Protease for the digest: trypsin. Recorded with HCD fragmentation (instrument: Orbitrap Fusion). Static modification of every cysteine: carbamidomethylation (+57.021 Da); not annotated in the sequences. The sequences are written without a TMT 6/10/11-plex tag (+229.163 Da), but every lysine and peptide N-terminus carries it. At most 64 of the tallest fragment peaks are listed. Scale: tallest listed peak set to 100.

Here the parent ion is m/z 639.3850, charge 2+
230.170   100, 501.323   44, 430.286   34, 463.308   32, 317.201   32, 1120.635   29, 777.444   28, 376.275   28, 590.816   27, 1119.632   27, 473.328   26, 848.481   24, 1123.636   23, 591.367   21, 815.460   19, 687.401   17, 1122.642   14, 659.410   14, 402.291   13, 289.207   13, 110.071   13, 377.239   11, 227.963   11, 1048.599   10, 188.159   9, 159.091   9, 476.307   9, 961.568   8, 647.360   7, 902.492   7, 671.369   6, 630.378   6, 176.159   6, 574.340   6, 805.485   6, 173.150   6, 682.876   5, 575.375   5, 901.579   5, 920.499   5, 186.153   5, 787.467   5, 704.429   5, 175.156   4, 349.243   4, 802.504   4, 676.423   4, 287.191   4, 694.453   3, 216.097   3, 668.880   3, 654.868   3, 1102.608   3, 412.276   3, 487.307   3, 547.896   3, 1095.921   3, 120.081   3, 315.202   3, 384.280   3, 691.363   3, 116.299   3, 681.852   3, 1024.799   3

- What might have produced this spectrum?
  1) SLAWQSK	0.99

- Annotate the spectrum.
  376.275 y1 | 463.308 y2 | 591.367 y3 | 777.444 y4 | 848.481 y5 | 961.568 y6 | 317.201 b1 | 430.286 b2 | 501.323 b3 | 687.401 b4 | 815.460 b5 | 902.492 b6 | 574.340 y3-NH3 | 412.276 b2-H2O | 289.207 a1 | 402.291 a2 | 473.328 a3 | 659.410 a4 | 787.467 a5 | 630.378 parent-H2O²⁺ | 216.097 QS internal | 159.091 imm(W) | 230.170 tag ion

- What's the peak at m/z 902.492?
  The peak at m/z 902.492 is b6: the first 6 residues (SLAWQS), charge 1+.

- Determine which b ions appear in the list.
  b1, b2, b3, b4, b5 and b6.